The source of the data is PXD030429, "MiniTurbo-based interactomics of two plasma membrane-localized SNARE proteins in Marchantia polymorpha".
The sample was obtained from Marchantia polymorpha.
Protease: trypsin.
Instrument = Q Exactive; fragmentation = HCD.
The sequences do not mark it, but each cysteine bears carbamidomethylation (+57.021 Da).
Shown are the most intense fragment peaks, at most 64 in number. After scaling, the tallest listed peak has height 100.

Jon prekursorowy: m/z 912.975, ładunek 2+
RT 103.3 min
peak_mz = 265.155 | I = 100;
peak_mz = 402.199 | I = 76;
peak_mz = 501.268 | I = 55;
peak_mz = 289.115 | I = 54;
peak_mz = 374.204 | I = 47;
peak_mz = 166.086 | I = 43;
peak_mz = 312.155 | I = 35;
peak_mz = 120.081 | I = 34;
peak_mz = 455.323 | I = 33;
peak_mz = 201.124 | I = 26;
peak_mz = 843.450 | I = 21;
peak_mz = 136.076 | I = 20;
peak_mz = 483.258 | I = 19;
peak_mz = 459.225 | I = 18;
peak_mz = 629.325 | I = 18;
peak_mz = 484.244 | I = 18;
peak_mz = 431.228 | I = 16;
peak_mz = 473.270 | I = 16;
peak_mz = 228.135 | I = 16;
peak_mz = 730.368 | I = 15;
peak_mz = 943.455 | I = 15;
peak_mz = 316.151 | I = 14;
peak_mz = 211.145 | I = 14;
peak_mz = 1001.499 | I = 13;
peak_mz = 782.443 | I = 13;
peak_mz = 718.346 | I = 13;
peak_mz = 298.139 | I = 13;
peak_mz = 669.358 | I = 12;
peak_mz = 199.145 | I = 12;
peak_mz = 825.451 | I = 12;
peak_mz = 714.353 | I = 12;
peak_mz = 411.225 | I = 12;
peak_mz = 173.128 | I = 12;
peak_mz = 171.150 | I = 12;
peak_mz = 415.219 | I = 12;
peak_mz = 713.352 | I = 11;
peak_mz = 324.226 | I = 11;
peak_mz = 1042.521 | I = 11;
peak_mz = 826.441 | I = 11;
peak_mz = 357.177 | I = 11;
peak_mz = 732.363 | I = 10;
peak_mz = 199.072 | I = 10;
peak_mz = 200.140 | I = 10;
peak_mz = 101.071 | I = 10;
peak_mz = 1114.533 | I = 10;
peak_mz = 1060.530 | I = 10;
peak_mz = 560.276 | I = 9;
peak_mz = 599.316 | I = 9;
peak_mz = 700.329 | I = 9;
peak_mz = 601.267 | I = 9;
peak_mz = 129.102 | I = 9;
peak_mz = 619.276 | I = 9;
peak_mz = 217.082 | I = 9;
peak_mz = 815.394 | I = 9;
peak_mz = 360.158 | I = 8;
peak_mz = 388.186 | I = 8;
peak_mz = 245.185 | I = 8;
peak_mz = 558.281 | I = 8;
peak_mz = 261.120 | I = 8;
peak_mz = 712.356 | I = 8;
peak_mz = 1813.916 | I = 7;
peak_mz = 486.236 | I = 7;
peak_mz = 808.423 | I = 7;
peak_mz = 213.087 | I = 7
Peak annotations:
y1 +F	166.09
y2 +V	265.16
b3 +SSN	289.12
b4 +I	402.20
b5 +V	501.27
b6 +Q	629.33
b7 +T	730.37
b8 +L	843.45
b5-H2O	483.26
b5-NH3	484.24
b7-H2O	712.36
b7-NH3	713.35
b8-H2O	825.45
a3	261.12
a4	374.20
a5	473.27
int VV-CO	171.15
int TV-CO	173.13
int DT-H2O	199.07
int VV	199.15
int NI-CO	200.14
int TV	201.12
int DT	217.08
int NI	228.14
int DTV-H2O	298.14
int DTV	316.15
int MLD	360.16
int DTVV	415.22
imm. Q	101.07
imm. F	120.08
Top hit: SSNIVQTLGTMLDTVVF (secure)
Share of listed intensity explained: 63%; Bonds covered: 8 of 16; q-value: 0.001